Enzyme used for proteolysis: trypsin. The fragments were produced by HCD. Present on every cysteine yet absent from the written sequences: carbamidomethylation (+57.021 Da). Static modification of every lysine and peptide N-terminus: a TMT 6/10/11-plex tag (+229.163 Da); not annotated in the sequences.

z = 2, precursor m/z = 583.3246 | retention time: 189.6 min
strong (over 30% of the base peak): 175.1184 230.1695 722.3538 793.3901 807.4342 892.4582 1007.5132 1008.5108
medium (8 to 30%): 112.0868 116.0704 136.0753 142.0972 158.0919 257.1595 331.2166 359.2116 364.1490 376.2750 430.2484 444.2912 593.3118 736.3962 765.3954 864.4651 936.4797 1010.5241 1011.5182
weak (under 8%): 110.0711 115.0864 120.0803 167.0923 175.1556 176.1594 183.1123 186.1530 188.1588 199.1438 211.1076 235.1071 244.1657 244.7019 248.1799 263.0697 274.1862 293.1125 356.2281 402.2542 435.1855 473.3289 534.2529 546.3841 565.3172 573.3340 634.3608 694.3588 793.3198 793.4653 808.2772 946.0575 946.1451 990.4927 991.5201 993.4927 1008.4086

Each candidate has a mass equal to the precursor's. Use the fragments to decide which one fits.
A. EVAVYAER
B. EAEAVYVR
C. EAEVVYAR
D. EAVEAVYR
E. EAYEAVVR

Choice E (EAYEAVVR).

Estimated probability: 99%
Fragment ions:
b5 793.39
y1 175.12
b4 722.35
intact tag 230.17
y7 807.43
b6 892.46
b3 593.31
b1 359.21
y4 444.29
b2 430.25
a1 331.22
y2-NH3 257.16
y1-NH3 158.09
imm Y 136.08
imm R-NH3 112.09
y6 736.40
int(AYE) 364.15
a5 765.40
a6 864.47
a4 694.36
int(YE) 293.11
int(AYEA) 435.19
y5 573.33
a3 565.32
y2 274.19
int(AY) 235.11
y3-NH3 356.23
a2 402.25
b7 991.52
int(VV) 199.14